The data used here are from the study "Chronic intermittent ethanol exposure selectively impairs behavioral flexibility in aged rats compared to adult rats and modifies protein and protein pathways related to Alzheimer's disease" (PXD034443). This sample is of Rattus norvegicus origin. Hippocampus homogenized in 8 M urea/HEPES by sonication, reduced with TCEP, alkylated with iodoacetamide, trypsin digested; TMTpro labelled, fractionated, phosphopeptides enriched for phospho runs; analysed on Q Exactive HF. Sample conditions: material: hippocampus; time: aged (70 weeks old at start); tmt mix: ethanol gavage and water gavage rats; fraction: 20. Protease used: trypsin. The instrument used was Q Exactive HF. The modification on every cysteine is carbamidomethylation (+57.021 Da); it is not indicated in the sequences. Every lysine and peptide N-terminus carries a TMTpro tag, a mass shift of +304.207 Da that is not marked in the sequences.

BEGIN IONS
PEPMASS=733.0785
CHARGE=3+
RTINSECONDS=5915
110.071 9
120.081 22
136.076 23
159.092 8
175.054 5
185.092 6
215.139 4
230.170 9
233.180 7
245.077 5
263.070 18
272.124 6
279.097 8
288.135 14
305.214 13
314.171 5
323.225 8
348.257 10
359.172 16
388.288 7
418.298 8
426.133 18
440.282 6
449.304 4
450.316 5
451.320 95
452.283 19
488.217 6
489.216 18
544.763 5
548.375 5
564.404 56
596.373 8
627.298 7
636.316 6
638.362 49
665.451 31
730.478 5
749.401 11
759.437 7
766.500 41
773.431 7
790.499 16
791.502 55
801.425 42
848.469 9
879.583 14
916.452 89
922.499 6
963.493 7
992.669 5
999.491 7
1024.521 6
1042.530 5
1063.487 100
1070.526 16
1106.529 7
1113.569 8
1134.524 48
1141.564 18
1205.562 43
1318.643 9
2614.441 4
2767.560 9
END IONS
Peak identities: y1+ +K 451.320, y2+ +I 564.404, y3+ +T 665.451, y4+ +T 766.500, y5+ +L 879.583, y6+ +L 992.669, b1+ +F 452.283, b2+ +W 638.362, b3+ +Y 801.425, b4+ +D 916.452, b5+ +M[+15.9949] 1063.487, b6+ +A 1134.524, b7+ +A 1205.562, b8+ +L 1318.643, b5-CH4SO+ 999.491, b6-CH4SO+ 1070.526, b7-CH4SO+ 1141.564, a3+ 773.431, a6+ 1106.529, LT internal 215.139, DM[+15.9949] internal 263.070, YD internal 279.097, YDM[+15.9949] internal 426.133, imm. F 120.081, imm. Y 136.076, imm. W 159.092, whole tag 305.214
Suggested sequence: FWYDM[+15.9949]AALLTTIK (confidence 0.99)
Mods: oxidation on M5 | Molecular formula: C92[13C]14H163N17[15N]4O26S | Monoisotopic mass: 2196.2150 Da | Mass error: -0.6 ppm | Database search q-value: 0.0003 | Protein match: Microtubule-actin cross-linking factor 1 (Macf1, D3ZHV2) | Residues: 4051-4063 | Taxon: Rattus norvegicus | Order not shown by the fragments: none